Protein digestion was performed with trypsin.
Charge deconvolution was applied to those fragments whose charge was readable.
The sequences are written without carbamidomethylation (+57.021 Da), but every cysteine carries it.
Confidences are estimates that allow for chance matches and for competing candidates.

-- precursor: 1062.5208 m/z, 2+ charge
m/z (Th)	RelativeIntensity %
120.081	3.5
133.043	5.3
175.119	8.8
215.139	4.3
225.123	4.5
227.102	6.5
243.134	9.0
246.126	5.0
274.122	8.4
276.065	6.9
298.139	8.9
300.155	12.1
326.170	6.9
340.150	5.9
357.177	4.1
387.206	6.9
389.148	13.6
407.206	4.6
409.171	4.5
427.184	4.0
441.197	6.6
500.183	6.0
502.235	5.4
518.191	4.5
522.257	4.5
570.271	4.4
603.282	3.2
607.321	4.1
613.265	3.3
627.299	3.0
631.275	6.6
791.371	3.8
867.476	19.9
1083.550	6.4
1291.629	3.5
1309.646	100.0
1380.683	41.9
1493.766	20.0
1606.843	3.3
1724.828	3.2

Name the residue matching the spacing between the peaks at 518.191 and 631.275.
The residue matching the gap of 113.084 is leucine or isoleucine (L/I), residue mass 113.084.

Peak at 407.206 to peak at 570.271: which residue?
Observed 163.065, residue mass 163.063, matched to tyrosine (Y).

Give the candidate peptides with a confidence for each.
ELDCLLAPETDALLYMTR (confident)

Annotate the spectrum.
1309.646: y11, 1380.683: y12, 1493.766: y13, 867.476: y7, 389.148: int LDC, 300.155: int DAL, 243.134: b2, 298.139: int APE, 175.119: y1, 274.122: int CL, 276.065: int DC, 387.206: int CLL, 631.275: b5, 227.102: int PE, 1083.550: y9, 500.183: b4-H2O, 340.150: b3-H2O, 502.235: int LDCL, 133.043: imm. C(cam), 246.126: int CL-CO, 407.206: y3, 225.123: b2-H2O, 518.191: b4, 570.271: y4, 215.139: a2, 1291.629: y11-H2O, 1606.843: y14, 613.265: b5-H2O, 603.282: a5, 627.299: int PETDAL

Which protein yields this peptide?
Transient receptor potential cation channel protein painless (LOC118267414, A0A9R0D1Z4, Spodoptera frugiperda), residues 489 to 506 (not unique: other genes encoding it, 1).